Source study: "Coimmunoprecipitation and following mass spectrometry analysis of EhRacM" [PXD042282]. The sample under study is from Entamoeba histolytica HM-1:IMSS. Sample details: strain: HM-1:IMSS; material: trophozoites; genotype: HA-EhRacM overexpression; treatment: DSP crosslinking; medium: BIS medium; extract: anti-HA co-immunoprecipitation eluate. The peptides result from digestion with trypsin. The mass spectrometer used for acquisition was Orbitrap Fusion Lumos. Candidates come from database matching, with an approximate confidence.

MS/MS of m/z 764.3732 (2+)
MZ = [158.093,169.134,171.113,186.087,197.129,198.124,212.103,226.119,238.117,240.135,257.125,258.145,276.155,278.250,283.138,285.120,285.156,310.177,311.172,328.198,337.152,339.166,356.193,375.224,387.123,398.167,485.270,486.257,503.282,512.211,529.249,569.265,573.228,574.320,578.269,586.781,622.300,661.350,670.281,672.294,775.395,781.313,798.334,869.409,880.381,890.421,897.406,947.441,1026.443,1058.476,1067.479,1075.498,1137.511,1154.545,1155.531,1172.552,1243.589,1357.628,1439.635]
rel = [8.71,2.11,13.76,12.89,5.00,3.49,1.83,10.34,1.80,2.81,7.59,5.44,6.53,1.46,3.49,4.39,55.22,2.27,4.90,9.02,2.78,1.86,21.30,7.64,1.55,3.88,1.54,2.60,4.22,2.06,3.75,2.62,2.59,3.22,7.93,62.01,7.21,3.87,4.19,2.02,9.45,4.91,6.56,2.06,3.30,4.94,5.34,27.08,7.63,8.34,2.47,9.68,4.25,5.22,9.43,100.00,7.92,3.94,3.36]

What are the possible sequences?
1. VANAPQGDNSAQVEK, probability 99%

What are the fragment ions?
y2 +EK (276.155), y3 +V (375.224), y4 +Q (503.282), y5 +A (574.320), y6 +S (661.350), y7 +N (775.395), y8 +D (890.421), y9 +G (947.441), y10 +Q (1075.498), y11 +P (1172.552), y11^2 (586.781), y12 +A (1243.589), y12^2 (622.300), y13 +N (1357.628), b2 +VA (171.113), b3 +N (285.156), b4 +A (356.193), y2-H2O (258.145), y4-H2O (485.270), y4-NH3 (486.257), y10-NH3 (1058.476), y10-H2O^2 (529.249), y11-H2O (1154.545), y11-NH3 (1155.531), y11-NH3^2 (578.269), b4-NH3 (339.166), a4 (328.198), int. AN-CO (158.093), int. AN (186.087), int. PQ-CO (198.124), int. PQ (226.119), int. ANA (257.125), int. NAP (283.138), int. PQGD (398.167), int. PQGDN (512.211)

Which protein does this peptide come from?
TolA protein, putative (EHI_159620, C4LX42), residues 112 to 126.

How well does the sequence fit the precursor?
The theoretical m/z is 764.3735, which gives an error of -0.4 ppm.

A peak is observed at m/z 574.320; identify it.
The ion observed at m/z 574.320 is y5. It represents the last 5 residues (AQVEK), charge 1+.

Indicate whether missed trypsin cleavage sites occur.
No site was missed.